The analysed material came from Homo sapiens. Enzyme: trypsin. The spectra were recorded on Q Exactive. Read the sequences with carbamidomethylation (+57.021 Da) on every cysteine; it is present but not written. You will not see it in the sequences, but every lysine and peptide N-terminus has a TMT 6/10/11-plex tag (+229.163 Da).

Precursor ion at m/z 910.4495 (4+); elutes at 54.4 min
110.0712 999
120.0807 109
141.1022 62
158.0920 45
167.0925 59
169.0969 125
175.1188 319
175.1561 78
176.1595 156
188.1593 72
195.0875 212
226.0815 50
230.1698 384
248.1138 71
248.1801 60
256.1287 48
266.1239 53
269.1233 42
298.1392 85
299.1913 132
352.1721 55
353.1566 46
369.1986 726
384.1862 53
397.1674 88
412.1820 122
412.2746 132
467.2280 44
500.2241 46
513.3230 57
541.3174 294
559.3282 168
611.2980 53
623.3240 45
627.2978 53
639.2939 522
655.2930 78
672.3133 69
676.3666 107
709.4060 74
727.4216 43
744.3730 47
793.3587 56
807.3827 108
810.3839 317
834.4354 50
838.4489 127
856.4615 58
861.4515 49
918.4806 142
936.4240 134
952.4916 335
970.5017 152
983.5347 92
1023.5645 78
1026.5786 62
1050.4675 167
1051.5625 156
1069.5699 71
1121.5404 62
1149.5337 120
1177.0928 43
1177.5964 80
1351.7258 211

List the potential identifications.
S(+79.97)LEPAENVHGAGGGAFPASQTPSKPASADGHR (0.99)

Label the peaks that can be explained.
ion	m/z
imm. H	110.0712
imm. F	120.0807
PA-CO internal	141.1022
y1-NH3+	158.0920
HG-CO internal	167.0925
PA internal	169.0969
y1+	175.1188
HG internal	195.0875
intact tag	230.1698
PAS internal	256.1287
HGA internal	266.1239
EPA internal	298.1392
y3-NH3+	352.1721
y3+	369.1986
PASQ internal	384.1862
b1+	397.1674
PAEN internal	412.1820
b2-H3PO4+	412.2746
b3-H3PO4+	541.3174
a3+	611.2980
b10-H3PO4++	623.3240
b3+	639.2939
b10++	672.3133
y11++	676.3666
b5-H3PO4+	709.4060
b14-H3PO4++	744.3730
b14++	793.3587
b5+	807.3827
y8+	810.3839
y14++	834.4354
b6-H3PO4+	838.4489
y16++	918.4806
b6+	936.4240
b7-H3PO4+	952.4916
b7+	1050.4675
b8-H3PO4+	1051.5625
a8+	1121.5404
b8+	1149.5337
y23++	1177.0928
y23++ M+1	1177.5964
y11+	1351.7258

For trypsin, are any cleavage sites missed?
No, none.

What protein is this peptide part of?
Proto-oncogene tyrosine-protein kinase Src (SRC, P12931), residues 17 to 48.

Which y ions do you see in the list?
y1, y3, y8, y11, y14, y16 and y23.